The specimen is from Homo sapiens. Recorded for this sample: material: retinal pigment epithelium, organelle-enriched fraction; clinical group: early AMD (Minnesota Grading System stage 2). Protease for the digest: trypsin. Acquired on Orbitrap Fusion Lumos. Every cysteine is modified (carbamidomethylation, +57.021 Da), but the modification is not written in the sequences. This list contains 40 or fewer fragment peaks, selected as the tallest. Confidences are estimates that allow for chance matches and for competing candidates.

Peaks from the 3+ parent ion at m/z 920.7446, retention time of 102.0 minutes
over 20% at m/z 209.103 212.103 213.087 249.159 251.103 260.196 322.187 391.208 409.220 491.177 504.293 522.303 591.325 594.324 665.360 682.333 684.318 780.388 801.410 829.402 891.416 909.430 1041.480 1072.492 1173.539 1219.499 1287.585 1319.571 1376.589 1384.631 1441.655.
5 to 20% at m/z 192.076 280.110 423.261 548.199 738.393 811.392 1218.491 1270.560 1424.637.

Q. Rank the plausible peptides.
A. AHLSICFPDYDGPNTYEDAGNYIK
Assignment confidence: near certain

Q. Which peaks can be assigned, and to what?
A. 260.196 is y2 +IK, 423.261 is y3 +Y, 594.324 is y5 +GN, 665.360 is y6 +A, 780.388 is y7 +D, 909.430 is y8 +E, 1072.492 is y9 +Y, 1173.539 is y10 +T, 1287.585 is y11 +N, 1384.631 is y12 +P, 1441.655 is y13 +G, 209.103 is b2 +AH, 322.187 is b3 +L, 409.220 is b4 +S, 522.303 is b5 +I, 682.333 is b6 +C, 829.402 is b7 +F, 1041.480 is b9 +PD, 1319.571 is b11 +YD, 1376.589 is b12 +G, 891.416 is y8-H2O, 1270.560 is y11-NH3, 1424.637 is y13-NH3, 391.208 is b4-H2O, 504.293 is b5-H2O, 811.392 is b7-H2O, 801.410 is a7, 212.103 is PN internal, 213.087 is PD internal, 491.177 is PDYD internal, 548.199 is PDYDG internal

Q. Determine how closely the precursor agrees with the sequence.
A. Since the calculated m/z is 920.7464, the error works out to -1.9 ppm.

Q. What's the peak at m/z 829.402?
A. The ion observed at m/z 829.402 is b7. It represents the first 7 residues (AHLSICF), charge 1+.

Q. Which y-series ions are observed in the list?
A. y2, y3, y5, y6, y7, y8, y9, y10, y11, y12 and y13.